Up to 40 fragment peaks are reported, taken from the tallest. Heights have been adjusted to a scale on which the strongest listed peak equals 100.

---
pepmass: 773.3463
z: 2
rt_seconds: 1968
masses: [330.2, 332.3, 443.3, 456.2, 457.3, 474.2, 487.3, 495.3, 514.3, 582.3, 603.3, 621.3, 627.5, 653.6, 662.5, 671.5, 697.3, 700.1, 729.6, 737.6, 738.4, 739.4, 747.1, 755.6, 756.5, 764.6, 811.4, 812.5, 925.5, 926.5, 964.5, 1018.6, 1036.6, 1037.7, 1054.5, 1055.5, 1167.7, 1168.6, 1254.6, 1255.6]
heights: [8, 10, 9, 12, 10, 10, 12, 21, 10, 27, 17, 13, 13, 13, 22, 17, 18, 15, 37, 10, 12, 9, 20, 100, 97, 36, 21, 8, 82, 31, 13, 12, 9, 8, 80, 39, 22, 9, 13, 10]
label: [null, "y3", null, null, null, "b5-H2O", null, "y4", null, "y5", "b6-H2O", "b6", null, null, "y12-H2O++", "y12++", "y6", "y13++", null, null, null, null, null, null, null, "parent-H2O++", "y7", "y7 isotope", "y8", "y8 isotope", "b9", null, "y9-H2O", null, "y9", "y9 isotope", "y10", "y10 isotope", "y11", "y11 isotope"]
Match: FGSSLENNDSYGQK
Confidence: very strong, 99%
Close rivals: none in contention
PTMs: none; Monoisotopic mass: 1544.6743 Da; Intensity explained: 58%; Bond coverage: 11 of 13; Organism: Butyrivibrio fibrisolvens; Precursor neutral mass: 1544.678 Da; Stretches of unproven order: G12-K14

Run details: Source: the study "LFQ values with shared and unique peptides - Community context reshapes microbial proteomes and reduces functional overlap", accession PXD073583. The peptides come from proteins digested with trypsin. Fragmentation was carried out by CID. Fragment tolerance: 0.5 m/z.